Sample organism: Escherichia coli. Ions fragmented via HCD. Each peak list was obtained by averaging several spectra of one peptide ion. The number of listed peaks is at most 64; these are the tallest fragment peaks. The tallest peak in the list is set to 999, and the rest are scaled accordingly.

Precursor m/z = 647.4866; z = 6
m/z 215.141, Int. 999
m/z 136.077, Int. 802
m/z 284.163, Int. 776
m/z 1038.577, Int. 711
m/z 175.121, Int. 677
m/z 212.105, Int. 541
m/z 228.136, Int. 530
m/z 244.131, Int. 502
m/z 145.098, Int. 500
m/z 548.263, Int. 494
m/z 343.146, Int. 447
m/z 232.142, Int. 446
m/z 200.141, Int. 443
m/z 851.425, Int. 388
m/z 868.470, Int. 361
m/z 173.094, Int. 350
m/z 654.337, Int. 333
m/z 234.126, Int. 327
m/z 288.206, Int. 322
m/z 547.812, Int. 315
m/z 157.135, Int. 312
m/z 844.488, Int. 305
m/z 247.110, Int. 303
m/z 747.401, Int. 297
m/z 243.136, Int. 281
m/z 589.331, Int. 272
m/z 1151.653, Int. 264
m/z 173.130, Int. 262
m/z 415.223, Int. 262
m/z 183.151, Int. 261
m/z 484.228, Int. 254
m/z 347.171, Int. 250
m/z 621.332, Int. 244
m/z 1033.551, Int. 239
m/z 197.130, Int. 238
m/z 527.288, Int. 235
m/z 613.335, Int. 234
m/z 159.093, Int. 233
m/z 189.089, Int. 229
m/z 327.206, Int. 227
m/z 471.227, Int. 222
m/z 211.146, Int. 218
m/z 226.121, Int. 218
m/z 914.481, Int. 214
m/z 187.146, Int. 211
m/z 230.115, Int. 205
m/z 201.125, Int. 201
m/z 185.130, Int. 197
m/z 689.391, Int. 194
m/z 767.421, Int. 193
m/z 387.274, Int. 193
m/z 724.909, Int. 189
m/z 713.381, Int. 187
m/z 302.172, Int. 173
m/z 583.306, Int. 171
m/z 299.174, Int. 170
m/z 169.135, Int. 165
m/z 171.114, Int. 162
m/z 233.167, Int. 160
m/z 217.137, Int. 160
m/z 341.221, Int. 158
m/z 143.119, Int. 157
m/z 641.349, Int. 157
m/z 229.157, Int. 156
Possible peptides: {"Q(-17.03)YITALN(+0.98)IIHYM(+15.99)HDKYSYEASLMALHDRDVIR": "45%", "Q(-17.03)YITALN(+0.98)IIHYMHDKYSYEASLM(+15.99)ALHDRDVIR": "10%", "something unlisted": "45%"}
What each peak is (top candidate): 136.077 = Y immonium | 175.121 = y_1 | 247.110 = a_2 | 288.206 = y_2 | 387.274 = y_3 | 471.227 = b_4-H2O | 547.812 = y_9++ | 613.335 = y_10++